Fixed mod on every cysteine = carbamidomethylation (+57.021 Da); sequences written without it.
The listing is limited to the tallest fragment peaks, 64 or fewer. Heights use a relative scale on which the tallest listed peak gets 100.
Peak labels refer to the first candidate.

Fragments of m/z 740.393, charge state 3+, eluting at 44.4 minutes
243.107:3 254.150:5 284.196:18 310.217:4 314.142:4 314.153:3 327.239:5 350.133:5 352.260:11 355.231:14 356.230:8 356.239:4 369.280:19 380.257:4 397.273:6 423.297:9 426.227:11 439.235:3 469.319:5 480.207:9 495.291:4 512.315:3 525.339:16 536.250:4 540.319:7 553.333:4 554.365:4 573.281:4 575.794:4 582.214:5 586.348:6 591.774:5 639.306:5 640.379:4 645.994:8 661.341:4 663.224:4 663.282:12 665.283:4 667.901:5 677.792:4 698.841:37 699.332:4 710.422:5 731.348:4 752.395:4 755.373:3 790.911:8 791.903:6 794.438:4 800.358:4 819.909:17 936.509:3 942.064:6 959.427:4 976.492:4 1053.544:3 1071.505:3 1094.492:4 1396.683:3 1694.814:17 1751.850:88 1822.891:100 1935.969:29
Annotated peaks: {"y6": 663.28, "y7 +H": 800.36, "y10 +LAS": 1071.51, "y10++": 536.25, "y13 +PVE": 1396.68, "y13++": 698.84, "y14++ +L": 755.37, "y15++ +A": 790.91, "y17 +GG": 1694.81, "y18 +G": 1751.85, "y19 +A": 1822.89, "y20 +I": 1935.97, "y20+++": 645.99, "y22++ +GL": 1053.54, "b3 +LGL": 284.20, "b4 +I": 397.27, "b6 +AG": 525.34, "b9 +GGA": 710.42, "y11-H2O++": 591.77, "int. AGGG": 243.11, "int. GLIA": 355.23}
Suggested sequence: LGLIAGGGALPVELASHCEAAGR
P(correct): 99%
Alternatives: none in contention
Elemental formula: C95H159N29O30S | Matched intensity: 62% | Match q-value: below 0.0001 | From protein: UDP-2,3-diacylglucosamine pyrophosphatase LpxI (lpxI, Q9A716) | Residues: 4-26 | Taxon: Caulobacter vibrioides | Order taken from the database: G2-L3, P11-E13, L14-S16, C18-R23

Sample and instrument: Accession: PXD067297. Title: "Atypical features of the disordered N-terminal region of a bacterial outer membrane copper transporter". The sample was taken from Caulobacter vibrioides NA1000. Recorded for this sample: strain: NA1000; medium: PYE. The peptides come from proteins digested with trypsin. The data come from timsTOF Pro.